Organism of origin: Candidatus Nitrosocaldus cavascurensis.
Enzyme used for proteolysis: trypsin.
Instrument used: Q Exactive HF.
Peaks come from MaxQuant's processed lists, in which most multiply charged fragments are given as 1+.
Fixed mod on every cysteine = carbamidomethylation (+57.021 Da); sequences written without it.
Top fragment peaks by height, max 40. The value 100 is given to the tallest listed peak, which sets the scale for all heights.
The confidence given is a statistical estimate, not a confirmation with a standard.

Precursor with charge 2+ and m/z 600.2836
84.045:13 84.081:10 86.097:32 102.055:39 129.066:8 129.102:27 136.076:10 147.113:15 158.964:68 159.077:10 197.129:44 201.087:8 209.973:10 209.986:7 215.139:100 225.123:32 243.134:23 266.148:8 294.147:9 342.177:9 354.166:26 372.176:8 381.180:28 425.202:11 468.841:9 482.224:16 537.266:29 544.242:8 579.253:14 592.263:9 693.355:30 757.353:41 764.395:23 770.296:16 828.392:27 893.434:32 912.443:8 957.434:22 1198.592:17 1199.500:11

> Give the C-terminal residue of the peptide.
K = lysine.

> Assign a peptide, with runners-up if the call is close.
{"EIEAGVGYSM[+15.9949]K": "99%"}

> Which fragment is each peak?
Imm-E-H2O 84.045; Imm-K-NH3 84.081; Imm-L/I 86.097; a1 102.055; int. AG 129.066; y1-H2O 129.102; Imm-Y 136.076; y1 147.113; int. EA 201.087; a2 215.139; b2-H2O 225.123; b2 243.134; y2 294.147; b3-H2O 354.166; b3 372.176; y3 381.180; b4-H2O 425.202; b5-H2O 482.224; y5-CH4SO 537.266; y4 544.242; y7-CH4SO 693.355; y7 757.353; y8-CH4SO 764.395; y8 828.392; y9-CH4SO 893.434; y9 957.434

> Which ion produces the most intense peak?
The peak at m/z 215.139 is assigned to a2, which represents the first 2 residues (EI), charge 1+, minus CO.

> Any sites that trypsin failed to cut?
No, none.